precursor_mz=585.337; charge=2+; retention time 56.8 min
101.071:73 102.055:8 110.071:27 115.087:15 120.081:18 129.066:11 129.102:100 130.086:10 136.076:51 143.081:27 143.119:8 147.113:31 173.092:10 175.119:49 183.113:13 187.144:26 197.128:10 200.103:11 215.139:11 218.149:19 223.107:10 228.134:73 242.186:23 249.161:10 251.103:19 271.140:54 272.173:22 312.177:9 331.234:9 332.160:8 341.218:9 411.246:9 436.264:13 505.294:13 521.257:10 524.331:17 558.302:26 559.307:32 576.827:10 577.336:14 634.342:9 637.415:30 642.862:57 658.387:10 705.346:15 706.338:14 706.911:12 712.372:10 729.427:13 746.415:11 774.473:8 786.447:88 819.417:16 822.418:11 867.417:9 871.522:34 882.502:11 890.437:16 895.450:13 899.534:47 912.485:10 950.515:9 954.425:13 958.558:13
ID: AAQLGANNVLAK
Confidence in the match: 90%
Formula: C50H88N16O16
Backbone bonds with an ion: 8 of 11
Observed mass: 1168.659 Da
Order not shown by the fragments: N7-V9
Peak assignments:
101.071 73 imm(Q)
102.055 8 ?
110.071 27 ?
115.087 15 a2+
120.081 18 ?
129.066 11 ?
129.102 100 y1-H2O+
130.086 10 y1-NH3+
136.076 51 ?
143.081 27 b2+
143.119 8 ?
147.113 31 y1+
173.092 10 ?
175.119 49 ?
183.113 13 ?
187.144 26 ?
197.128 10 ?
200.103 11 ?
215.139 11 ?
218.149 19 y2+
223.107 10 ?
228.134 73 ?
242.186 23 ?
249.161 10 ?
251.103 19 ?
271.140 54 b3+
272.173 22 ?
312.177 9 ?
331.234 9 y3+
332.160 8 ?
341.218 9 ?
411.246 9 ?
436.264 13 ?
505.294 13 ?
521.257 10 ?
524.331 17 ?
558.302 26 ?
559.307 32 ?
576.827 10 prec-NH3++
577.336 14 ?
634.342 9 ?
637.415 30 ?
642.862 57 ?
658.387 10 y6+
705.346 15 ?
706.338 14 ?
706.911 12 ?
712.372 10 ?
729.427 13 y7+
746.415 11 ?
774.473 8 ?
786.447 88 y8+
819.417 16 ?
822.418 11 b9-NH3+
867.417 9 ?
871.522 34 ?
882.502 11 y9-NH3+
890.437 16 ?
895.450 13 ?
899.534 47 y9+
912.485 10 ?
950.515 9 ?
954.425 13 ?
958.558 13 ?
Another precursor seems to contribute: GAVLKPSAASPHLLVHR (3+, m/z 585.01): 129.066 [b2+], 175.119 [y1+], 228.134 [b3+], 312.177 [y2+], 341.218 [b4+], 411.246 [y3+], 524.331 [y4+], 637.415 [y5+], 774.473 [y6+], 871.522 [y7+], 958.558 [y8+]

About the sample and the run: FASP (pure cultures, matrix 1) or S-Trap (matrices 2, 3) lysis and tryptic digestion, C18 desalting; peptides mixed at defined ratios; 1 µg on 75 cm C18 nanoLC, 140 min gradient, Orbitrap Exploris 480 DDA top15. The peptides result from digestion with trypsin. Mass spectrometer: Orbitrap Exploris 480. Fragmentation method: HCD.